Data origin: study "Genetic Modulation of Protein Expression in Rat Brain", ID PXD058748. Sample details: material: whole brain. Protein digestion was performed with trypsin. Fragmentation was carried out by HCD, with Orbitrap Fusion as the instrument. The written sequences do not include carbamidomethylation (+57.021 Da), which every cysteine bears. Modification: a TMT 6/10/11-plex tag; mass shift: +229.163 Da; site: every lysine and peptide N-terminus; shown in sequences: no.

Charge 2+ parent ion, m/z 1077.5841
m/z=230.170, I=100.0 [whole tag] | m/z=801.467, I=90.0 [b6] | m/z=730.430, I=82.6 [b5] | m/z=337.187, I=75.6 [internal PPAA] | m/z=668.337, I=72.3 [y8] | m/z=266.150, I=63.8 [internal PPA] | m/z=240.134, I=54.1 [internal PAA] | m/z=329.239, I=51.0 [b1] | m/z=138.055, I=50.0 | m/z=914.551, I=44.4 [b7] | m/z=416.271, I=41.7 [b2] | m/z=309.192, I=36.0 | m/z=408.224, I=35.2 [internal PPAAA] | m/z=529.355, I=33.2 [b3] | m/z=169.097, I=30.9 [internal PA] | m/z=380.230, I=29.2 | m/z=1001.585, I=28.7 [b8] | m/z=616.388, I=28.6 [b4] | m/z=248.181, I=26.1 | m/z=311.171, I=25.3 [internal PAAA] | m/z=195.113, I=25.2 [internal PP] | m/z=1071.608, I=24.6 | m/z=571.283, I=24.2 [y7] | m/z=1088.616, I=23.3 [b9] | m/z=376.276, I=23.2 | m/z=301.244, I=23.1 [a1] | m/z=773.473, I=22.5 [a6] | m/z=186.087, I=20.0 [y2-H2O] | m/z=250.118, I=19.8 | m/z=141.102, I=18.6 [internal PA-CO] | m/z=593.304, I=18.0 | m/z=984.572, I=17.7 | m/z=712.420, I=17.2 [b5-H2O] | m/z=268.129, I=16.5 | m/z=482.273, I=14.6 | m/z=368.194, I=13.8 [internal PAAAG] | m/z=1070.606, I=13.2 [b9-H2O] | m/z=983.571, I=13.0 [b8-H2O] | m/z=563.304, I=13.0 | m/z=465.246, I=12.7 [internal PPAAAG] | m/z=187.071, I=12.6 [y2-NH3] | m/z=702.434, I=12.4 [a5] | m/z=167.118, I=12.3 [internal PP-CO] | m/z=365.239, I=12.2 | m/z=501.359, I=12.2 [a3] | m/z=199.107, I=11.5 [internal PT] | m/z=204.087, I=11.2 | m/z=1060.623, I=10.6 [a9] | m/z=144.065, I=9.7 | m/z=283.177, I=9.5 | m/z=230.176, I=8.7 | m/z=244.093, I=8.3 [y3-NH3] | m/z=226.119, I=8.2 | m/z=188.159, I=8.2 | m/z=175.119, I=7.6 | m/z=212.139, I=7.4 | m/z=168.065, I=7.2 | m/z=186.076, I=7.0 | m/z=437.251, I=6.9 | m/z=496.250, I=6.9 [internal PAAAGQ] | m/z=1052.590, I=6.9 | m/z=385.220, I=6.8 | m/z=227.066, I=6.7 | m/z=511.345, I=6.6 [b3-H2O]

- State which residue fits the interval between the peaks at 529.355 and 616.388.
  The gap equals 87.033 and corresponds to serine (S), which has a residue mass of 87.032.

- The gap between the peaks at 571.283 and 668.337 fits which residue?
  The step is 97.054; proline (P) has residue mass 97.053 and matches it.

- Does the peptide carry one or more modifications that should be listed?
  No, none to report.

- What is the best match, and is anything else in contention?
  VSLSNALSSPTSLPPAAAGQG - 0.99

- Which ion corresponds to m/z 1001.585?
  m/z 1001.585 = b8; the first 8 residues (VSLSNALS), charge 1+.

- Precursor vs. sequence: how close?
  By calculation the m/z is 1077.5838, which means an error of +0.3 ppm.

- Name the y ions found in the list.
  y7 and y8.